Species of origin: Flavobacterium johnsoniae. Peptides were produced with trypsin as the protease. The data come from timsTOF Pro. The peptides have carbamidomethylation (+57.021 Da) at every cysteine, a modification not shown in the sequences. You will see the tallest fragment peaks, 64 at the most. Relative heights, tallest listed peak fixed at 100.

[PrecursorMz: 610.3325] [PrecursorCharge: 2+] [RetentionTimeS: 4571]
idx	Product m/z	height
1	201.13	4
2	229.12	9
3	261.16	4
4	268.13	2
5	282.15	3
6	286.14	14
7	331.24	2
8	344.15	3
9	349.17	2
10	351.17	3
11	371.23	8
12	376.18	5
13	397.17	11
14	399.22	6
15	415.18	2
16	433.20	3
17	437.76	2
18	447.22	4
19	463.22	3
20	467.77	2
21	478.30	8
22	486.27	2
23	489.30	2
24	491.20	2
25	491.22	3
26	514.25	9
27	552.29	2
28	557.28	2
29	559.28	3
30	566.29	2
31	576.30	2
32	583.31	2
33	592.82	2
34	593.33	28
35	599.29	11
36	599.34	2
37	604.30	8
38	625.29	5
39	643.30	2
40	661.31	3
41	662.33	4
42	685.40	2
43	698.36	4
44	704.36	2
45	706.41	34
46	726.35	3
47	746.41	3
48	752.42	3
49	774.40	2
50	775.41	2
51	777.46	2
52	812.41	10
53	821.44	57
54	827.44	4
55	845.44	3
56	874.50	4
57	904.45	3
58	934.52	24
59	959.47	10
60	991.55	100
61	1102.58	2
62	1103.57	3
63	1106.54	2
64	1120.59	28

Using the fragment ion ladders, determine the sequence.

With m/z 610.3325 and charge 2+, the precursor has a neutral mass of 1218.650 Da.

From a start of water plus a proton (19.018), the y ions read from the C-terminal end:
y? 331.24: +312.22 = perhaps R + R
y? 478.30: +147.06 = F
y? 593.33: +115.03 = D
y? 706.41: +113.08 = L/I
y? 821.44: +115.03 = D
y? 934.52: +113.08 = L/I
y? 991.55: +57.03 = G
y? 1120.59: +129.04 = E
Last y -> MH+ (whole peptide): 99.07 = V

In the b series, reading runs from the N-terminus and begins at a proton (1.007):
b2 229.12: +228.11 = possibly D + L/I, or E + V, or M + P (order not shown)
b3 286.14: +57.02 = G
b4 399.22: +113.08 = L/I
b5 514.25: +115.03 = D

Sequence with mass gaps: VEGLDLDF[gap 312.22]. Leu and Ile weigh the same, so both are written L.

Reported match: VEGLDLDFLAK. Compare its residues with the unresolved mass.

LAK weighs 312.216, for the gap of 312.22.
Peptide mass: 1218.650 Da (calculated).

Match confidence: 99%
Ion assignments: y3 331.24, y4 478.30, y5 593.33, y6 706.41, y7 821.44, y8 934.52, y8^2 467.77, y9 991.55, y10 1120.59, b2 229.12, b3 286.14, b4 399.22, b5 514.25, y5-17 576.30, y10-18 1102.58, y10-17 1103.57, y10-17^2 552.29, b3-18 268.13, a4 371.23, DLD internal 344.15, EGLD internal 415.18, DFLA internal 447.22, DLDF internal 491.22
Further peaks fit a co-eluting peptide: LFFNVGGFYR, 2+, precursor 610.32. Ions: b2 261.16, y5 599.29, y6 698.36, y8 959.47, y9 1106.54